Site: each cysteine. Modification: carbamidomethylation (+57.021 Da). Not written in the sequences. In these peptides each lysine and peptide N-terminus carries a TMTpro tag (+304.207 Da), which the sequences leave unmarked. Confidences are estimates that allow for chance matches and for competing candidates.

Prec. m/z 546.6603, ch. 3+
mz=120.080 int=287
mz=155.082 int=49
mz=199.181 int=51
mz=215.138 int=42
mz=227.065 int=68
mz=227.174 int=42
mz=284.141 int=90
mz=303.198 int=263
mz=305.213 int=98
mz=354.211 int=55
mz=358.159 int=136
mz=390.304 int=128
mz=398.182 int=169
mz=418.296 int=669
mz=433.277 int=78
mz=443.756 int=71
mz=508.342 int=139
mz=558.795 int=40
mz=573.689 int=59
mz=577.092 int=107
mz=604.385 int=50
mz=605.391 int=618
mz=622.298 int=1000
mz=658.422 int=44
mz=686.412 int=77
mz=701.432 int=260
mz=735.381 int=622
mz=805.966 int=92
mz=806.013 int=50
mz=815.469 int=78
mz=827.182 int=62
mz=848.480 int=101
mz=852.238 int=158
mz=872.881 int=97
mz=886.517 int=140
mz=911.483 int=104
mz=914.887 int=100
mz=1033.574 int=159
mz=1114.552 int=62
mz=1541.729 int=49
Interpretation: LPWNAFPGK
Confidence in the match: 65%
Not ruled out: IPWNAFPGK (30%)
I/L variants: identical fragment masses.
Peak identities, assuming the first:
- 508.342: y2
- 605.391: y3
- 303.198: y3(2+)
- 418.296: b1
- 701.432: b3
- 815.469: b4
- 1033.574: b6
- 390.304: a1
- 155.082: PG internal
- 398.182: PWN internal
- 120.080: imm F
- 305.213: intact tag

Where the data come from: Taxon: Homo sapiens. Recorded for this sample: run type: fraction series; material: spinal cord tissue; extract: high-pH reversed-phase peptide fraction; fraction: 56. Digest: trypsin. Acquisition: HCD on Orbitrap Astral.